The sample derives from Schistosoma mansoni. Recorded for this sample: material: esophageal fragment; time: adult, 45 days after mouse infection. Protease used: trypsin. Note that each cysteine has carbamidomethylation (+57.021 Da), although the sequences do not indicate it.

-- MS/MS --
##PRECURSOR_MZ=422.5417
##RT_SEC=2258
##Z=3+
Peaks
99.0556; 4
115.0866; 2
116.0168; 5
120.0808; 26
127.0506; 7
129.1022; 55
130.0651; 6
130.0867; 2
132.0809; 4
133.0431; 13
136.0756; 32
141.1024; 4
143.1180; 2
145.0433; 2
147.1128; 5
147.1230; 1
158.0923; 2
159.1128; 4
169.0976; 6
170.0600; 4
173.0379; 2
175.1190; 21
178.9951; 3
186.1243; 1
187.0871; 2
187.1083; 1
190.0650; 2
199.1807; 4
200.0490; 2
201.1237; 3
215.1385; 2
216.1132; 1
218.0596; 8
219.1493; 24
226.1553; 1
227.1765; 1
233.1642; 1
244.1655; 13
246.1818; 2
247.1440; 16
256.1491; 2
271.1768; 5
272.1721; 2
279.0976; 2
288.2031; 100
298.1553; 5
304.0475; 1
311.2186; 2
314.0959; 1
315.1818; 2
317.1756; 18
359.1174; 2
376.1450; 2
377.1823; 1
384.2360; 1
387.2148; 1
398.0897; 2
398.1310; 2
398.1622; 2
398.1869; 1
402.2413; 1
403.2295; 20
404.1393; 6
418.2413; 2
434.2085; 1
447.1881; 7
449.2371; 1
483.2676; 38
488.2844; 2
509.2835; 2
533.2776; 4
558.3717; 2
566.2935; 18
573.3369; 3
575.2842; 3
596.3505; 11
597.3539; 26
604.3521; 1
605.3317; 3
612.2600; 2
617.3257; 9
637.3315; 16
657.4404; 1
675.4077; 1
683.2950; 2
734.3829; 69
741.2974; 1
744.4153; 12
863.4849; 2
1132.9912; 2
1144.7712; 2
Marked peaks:
  288.2031 y2
  734.3829 y6
  136.0756 Y immonium
  175.1190 y1
  403.2295 y3
  566.2935 y4
  637.3315 y5
  133.0431 a1
  218.0596 b2
  447.1881 PAYD internal
  404.1393 b3
  169.0976 PA internal
  271.1768 y2-NH3
  141.1024 PA-CO internal
  612.2600 b5-NH3
  683.2950 b6-NH3
  190.0650 a2
  158.0923 y1-NH3
  279.0976 YD internal
  315.1818 WK internal
  376.1450 a3
  200.0490 b2-H2O
  226.1553 KP internal
Peptide candidates:
* CGWKPAYDIR [99%]
Mods: only the fixed ones | Calculated mass: 1264.6023 Da | Precursor mass error: +0.8 ppm | Explained intensity: 47% | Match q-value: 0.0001 | Stretches of unproven order: C1-G2